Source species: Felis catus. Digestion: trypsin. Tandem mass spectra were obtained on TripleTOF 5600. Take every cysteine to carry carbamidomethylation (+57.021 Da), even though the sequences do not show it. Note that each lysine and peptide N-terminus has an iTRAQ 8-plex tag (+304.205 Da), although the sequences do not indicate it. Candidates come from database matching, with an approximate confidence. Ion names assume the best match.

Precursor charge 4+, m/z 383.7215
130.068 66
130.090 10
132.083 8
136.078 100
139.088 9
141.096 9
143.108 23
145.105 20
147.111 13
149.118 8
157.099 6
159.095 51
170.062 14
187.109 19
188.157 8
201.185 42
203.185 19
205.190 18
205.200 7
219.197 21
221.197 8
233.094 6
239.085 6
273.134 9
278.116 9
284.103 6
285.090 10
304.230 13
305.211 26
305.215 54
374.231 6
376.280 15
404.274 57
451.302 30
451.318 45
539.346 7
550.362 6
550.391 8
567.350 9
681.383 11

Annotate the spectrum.
y1 +K 451.318; y2 +V 550.391; b1 +V 404.274; b2 +Y 567.350; b3 +N 681.383; a1 376.280; a2 539.346; immonium Y 136.078; tag ion 305.211

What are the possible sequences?
VYNWDVK
ID confidence: confident

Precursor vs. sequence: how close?
The calculated value is m/z 383.7237, and the resulting error is -5.7 ppm.

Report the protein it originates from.
Prefoldin subunit 3 (VBP1, A0ABI7VUC2), residues 179 to 185.